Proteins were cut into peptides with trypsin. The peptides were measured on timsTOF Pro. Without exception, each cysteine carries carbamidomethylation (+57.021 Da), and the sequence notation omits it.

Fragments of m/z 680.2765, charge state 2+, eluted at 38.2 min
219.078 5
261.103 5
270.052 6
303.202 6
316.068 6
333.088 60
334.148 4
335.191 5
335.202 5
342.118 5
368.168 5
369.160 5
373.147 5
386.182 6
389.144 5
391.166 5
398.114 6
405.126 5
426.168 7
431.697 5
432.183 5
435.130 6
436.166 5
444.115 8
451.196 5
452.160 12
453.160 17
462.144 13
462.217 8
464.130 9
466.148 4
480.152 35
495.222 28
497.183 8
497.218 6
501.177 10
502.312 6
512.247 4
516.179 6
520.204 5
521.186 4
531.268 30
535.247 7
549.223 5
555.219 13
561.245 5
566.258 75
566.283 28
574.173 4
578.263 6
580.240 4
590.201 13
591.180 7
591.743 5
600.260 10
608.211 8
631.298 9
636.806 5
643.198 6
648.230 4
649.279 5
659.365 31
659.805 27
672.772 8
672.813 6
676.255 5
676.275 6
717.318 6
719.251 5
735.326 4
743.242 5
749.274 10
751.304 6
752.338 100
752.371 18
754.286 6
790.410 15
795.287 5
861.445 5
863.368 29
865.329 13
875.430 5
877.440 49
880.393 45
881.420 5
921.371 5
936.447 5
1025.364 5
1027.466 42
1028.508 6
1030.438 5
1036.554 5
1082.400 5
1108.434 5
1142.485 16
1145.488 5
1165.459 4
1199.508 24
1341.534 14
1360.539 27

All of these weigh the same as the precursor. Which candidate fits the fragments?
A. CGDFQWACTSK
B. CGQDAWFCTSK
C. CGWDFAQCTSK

A, namely CGDFQWACTSK. Tally of matched b and y ions: 14 for A, 7 for B and 7 for C.

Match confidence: high
Peak annotations: y6 752.338, y5 566.258, b3 333.088, y7 880.393, y8 1027.466, b4 480.152, y7-17 863.368, y4 495.222, y10 1199.508, y9 1142.485, b5-18 590.201, b4-18 462.144, b7 865.329, a4 452.160, y10^2+ 600.260, b5 608.211, b5-17 591.180, internal QWA 386.182, y7-17^2+ 432.183, y10-17^2+ 591.743, b8 1025.364, y5-17 549.223, y3 335.191, y7-18^2+ 431.697